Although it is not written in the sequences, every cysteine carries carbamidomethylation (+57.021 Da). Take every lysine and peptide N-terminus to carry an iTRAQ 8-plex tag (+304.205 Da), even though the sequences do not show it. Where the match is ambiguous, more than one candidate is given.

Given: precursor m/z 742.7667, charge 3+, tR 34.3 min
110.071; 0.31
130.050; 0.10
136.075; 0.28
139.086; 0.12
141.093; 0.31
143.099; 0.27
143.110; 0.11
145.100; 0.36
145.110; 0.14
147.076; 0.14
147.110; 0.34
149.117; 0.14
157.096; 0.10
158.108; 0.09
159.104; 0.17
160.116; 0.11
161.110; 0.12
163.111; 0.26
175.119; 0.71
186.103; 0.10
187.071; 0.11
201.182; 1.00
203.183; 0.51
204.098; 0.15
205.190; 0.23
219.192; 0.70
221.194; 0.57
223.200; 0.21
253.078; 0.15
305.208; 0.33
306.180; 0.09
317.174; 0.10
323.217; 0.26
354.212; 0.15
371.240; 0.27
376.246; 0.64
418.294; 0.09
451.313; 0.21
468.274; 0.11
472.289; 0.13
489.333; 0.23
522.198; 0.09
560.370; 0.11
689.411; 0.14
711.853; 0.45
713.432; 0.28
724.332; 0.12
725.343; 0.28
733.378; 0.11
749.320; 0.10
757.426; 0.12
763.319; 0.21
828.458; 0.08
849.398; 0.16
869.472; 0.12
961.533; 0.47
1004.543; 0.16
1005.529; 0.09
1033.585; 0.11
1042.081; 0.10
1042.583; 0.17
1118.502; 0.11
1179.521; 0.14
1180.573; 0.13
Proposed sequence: AIAEYNKDQLTPVR (confidence 0.90)
PTMs: only the fixed ones; Elemental formula: C85[13C]14H164N26[15N]2O29; Error: +6.9 ppm; Explained intensity: 23%; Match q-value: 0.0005; Protein: F-actin-capping protein subunit alpha (C7M84_018829, A0A3R7QCH9); Protein positions: 54-67; Order taken from the database: Y5-K7, Q9-L10, P12-V13
Labelled peaks: imm(Y) (136.08) | y1 (175.12) | y3-NH3 (354.21) | y3 (371.24) | b1 (376.25) | y4 (472.29) | b2 (489.33) | b3 (560.37) | b4 (689.41) | y6 (713.43) | b8^2+ (757.43) | y7 (828.46) | y12^2+ (869.47)

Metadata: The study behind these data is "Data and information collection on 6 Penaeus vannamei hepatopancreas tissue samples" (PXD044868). Species: Penaeus vannamei. Sample conditions: material: hepatopancreas; treatment: white spot syndrome virus infection; time: 12 h post infection. Peptides were produced with trypsin as the protease. Measurements were performed with Q Exactive HF as the instrument.